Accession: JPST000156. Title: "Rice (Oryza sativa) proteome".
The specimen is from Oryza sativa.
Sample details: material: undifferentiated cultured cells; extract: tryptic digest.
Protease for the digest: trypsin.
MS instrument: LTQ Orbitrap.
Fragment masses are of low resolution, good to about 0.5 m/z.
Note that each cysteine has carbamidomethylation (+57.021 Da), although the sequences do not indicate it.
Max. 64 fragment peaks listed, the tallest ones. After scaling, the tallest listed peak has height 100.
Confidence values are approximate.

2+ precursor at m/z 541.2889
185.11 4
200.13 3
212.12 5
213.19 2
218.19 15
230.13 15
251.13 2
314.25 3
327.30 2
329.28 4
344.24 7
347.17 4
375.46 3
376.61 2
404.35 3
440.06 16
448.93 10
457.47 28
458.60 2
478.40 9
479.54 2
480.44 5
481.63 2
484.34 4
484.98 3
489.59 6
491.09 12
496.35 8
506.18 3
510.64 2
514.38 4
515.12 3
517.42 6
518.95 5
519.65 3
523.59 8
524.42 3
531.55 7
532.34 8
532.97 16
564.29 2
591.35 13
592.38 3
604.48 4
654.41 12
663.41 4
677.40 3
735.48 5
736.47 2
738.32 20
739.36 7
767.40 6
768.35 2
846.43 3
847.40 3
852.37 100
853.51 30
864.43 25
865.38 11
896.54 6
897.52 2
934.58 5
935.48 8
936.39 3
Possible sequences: {"TKNFLMEAK": "99%"}
Mods: none
Molecular formula: C48H80N12O14S
Precursor mass error: -0.5 ppm
Intensity explained: 59%
Backbone bonds with an ion: 7 of 8
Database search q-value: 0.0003
Observed mass: 1080.563 Da
Peak annotations: y2-H2O 200.13 | b2-H2O 212.12 | y2 218.19 | b2 230.13 | y3-H2O 329.28 | b3 344.24 | y3 347.17 | y4 478.40 | y4 M+1 479.54 | y8^2+ or b4 491.09 | y5 591.35 | y5 M+1 592.38 | b5 604.48 | b6 735.48 | b6 M+1 736.47 | y6 738.32 | y6 M+1 739.36 | b7-H2O 846.43 | y7 852.37 | y7 M+1 853.51 | b7 864.43 | b7 M+1 865.38 | b8 935.48 | b8 M+1 936.39